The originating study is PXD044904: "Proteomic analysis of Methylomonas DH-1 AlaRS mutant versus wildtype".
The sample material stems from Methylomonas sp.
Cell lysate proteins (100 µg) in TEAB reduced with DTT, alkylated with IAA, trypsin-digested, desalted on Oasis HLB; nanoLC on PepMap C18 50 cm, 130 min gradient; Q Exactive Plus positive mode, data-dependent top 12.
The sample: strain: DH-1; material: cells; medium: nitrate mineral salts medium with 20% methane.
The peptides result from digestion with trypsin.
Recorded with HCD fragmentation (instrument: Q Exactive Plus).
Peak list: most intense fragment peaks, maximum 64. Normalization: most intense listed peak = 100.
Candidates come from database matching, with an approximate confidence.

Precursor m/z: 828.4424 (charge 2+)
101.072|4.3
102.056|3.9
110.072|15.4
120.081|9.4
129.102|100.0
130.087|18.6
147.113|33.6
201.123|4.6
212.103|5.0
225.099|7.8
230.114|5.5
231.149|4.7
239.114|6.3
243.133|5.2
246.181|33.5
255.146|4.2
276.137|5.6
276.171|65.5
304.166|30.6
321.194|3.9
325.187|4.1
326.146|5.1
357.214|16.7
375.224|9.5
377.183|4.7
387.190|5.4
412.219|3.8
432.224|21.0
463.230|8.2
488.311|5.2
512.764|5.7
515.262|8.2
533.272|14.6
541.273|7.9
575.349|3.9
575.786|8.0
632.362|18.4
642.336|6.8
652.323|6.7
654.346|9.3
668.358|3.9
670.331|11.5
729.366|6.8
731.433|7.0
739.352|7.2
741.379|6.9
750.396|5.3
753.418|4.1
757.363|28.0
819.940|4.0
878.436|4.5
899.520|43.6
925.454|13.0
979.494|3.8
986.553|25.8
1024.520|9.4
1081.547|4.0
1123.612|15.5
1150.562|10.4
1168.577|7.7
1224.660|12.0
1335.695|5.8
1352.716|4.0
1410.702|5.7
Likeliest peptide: (cam)-VFQTHSPAVGSIEVK - 80%
Observed mass: 1654.870 Da
Marked peaks: 101.072 = immonium Q; 102.056 = immonium E; 110.072 = immonium H; 120.081 = immonium F; 129.102 = a1; 130.087 = y1-17; 147.113 = y1; 201.123 = internal-SI; 212.103 = internal-QT-18; 225.099 = internal-HS; 230.114 = internal-QT; 239.114 = internal-TH; 243.133 = internal-IE; 246.181 = y2; 276.137 = internal-FQ; 276.171 = a2; 304.166 = b2; 325.187 = internal-PAVG; 326.146 = internal-THS; 357.214 = y3-18; 375.224 = y3; 377.183 = internal-FQT; 387.190 = internal-GSIE; 412.219 = internal-PAVGS; 432.224 = b3; 463.230 = b8(2+); 488.311 = y4; 512.764 = b9(2+); 515.262 = b4-18; 533.272 = b4; 541.273 = b10(2+); 575.786 = b11-18(2+); 632.362 = y6; 642.336 = a5; 652.323 = b5-18; 670.331 = b5; 729.366 = a6; 731.433 = y7; 739.352 = b6-18; 750.396 = y14(2+); 757.363 = b6; 899.520 = y9; 925.454 = b8; 986.553 = y10; 1024.520 = b9; 1081.547 = b10; 1123.612 = y11; 1150.562 = b11-18; 1168.577 = b11; 1224.660 = y12; 1335.695 = y13-17; 1352.716 = y13; 1410.702 = b13